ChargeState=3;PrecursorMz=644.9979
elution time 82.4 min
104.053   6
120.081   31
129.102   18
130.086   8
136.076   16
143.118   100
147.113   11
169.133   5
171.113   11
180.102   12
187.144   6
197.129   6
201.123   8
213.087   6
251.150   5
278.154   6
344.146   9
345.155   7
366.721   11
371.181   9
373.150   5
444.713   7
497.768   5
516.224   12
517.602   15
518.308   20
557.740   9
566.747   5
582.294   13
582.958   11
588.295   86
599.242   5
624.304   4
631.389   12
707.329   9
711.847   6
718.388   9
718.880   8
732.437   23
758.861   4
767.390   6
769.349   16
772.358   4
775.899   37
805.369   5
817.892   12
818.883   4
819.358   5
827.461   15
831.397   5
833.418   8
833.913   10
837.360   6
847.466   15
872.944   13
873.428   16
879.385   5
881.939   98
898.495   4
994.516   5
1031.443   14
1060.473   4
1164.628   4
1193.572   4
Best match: GIPDDRDGLFDTIQRSK
Certainty: 0.99
Mods: none
Precursor mass error: +0.9 ppm
Stretches of unproven order: G1-I2, R6-D7, G8-L9, Q14-S16
Fragment annotation:
- 120.081: imm F
- 129.102: y1-H2O
- 130.086: y1-NH3
- 143.118: a2
- 147.113: y1
- 171.113: b2
- 213.087: PD internal
- 366.721: y6++
- 497.768: y8++
- 518.308: y4
- 588.295: y15+++
- 599.242: PDDRD internal
- 631.389: y5
- 718.388: y12++
- 732.437: y6
- 767.390: y13-NH3++
- 769.349: b7
- 775.899: y13++
- 833.418: y14++
- 833.913: y14++ 13C
- 847.466: y7
- 872.944: y15-H2O++
- 873.428: y15-NH3++
- 881.939: y15++
- 1164.628: y10

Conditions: Species: Homo sapiens. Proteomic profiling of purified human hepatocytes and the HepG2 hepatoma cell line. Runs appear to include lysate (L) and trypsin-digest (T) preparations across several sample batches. Sample details: method: Q Exactive, LC-MS/MS. Protein digestion was performed with trypsin. Fragmentation | HCD.